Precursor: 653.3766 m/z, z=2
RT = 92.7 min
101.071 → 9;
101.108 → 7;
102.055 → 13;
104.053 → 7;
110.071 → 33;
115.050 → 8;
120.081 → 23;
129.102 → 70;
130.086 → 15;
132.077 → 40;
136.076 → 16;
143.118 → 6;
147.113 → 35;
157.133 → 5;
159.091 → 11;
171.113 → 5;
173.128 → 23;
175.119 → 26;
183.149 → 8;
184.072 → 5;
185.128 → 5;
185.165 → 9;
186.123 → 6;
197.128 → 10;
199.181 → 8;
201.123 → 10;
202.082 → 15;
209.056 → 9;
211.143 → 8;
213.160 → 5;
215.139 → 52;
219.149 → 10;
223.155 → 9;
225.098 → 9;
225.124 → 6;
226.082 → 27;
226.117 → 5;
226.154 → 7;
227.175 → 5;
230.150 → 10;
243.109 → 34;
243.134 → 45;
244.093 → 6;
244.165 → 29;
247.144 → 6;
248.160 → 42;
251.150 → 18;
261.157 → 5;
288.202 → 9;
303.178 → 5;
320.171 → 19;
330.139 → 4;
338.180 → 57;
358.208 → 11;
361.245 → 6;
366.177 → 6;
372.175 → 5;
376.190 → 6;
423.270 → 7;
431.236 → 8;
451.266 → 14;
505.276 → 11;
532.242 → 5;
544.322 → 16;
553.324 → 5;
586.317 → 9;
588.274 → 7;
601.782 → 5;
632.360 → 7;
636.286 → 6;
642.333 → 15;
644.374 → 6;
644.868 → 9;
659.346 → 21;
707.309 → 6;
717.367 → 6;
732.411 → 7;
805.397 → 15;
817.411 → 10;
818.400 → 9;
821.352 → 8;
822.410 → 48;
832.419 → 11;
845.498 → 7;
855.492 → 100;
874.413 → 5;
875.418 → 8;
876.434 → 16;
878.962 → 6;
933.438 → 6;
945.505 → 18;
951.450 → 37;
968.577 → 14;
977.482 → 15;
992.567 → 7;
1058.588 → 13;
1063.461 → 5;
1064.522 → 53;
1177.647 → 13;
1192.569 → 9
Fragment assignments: y1-H2O 129.102; y2 248.160; y1 147.113; Imm-F 120.081; b8 945.505; y1-NH3 130.086; Imm-E 102.055; y10 1177.647; b9 1058.588; b7 832.419; y2-H2O 230.150; Imm-Q 101.071; y8 992.567; a1 101.108; y7 845.498; y6 732.411; b2 186.123; y3 361.245; p-H2O^2 644.374
Interpretation: KGQFIEELITK
P(correct): 99%
Mods: none
Elemental formula: C60H100N14O18
Precursor error: +3.6 ppm
Matched intensity: 21%
Cleavages seen: 9 of 10
From protein: Activating signal cointegrator 1 (TRIP4, Q15650)
Residues: 60-70
Precursor neutral mass: 1304.739 Da
Apparently also in the isolation window: ELLEYDLQQR (2+, m/z 653.83): y1 175.119; b2 243.134; y2 303.178; y3 431.236; y4 544.322; y5 659.346; y6 822.410; b7 876.434; y7 951.450

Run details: The study covers Homo sapiens and Mus musculus. For digestion, trypsin was used. Acquired on Q Exactive.